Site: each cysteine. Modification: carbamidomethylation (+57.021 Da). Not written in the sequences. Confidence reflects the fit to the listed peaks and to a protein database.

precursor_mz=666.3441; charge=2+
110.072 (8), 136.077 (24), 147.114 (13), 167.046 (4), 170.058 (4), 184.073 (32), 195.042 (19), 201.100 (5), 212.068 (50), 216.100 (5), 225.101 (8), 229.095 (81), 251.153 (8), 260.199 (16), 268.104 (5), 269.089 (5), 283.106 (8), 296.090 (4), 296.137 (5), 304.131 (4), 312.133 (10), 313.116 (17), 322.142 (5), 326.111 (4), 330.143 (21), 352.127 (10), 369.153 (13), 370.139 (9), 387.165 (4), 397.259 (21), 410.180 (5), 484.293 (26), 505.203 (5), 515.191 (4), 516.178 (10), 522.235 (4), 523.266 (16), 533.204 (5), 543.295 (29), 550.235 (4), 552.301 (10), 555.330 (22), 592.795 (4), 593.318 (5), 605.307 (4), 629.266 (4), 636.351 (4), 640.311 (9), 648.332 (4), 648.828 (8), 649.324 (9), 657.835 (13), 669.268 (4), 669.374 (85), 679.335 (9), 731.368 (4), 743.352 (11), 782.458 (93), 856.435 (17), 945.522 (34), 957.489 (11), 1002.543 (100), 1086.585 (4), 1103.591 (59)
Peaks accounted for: 110.072 is imm H | 136.077 is imm Y | 147.114 is y1 | 201.100 is a2 | 212.068 is b2-NH3 | 216.100 is internal NT | 225.101 is internal SH | 229.095 is b2 | 251.153 is internal HI | 260.199 is y2 | 296.137 is internal ASH | 304.131 is internal TGY-H2O | 312.133 is b3-H2O | 313.116 is b3-NH3 | 322.142 is internal TGY | 330.143 is b3 | 369.153 is b4-H2O | 370.139 is b4-NH3 | 387.165 is b4 | 397.259 is y3 | 410.180 is internal NASH | 484.293 is y4 | 522.235 is a5 | 533.204 is b5-NH3 | 543.295 is y10-H2O++ | 550.235 is b5 | 552.301 is y10++ | 555.330 is y5 | 657.835 is parent-NH3++ | 669.374 is y6 | 782.458 is y7 | 945.522 is y8 | 1002.543 is y9 | 1103.591 is y10
Match: NNTGYINASHIK
Probability: 99%
Mods: none; Precursor error: +8.0 ppm; Explained intensity: 77%; Observed mass: 1330.674 Da; Stretches of unproven order: none

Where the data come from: Taxonomy: Homo sapiens. Fragmentation was carried out by HCD.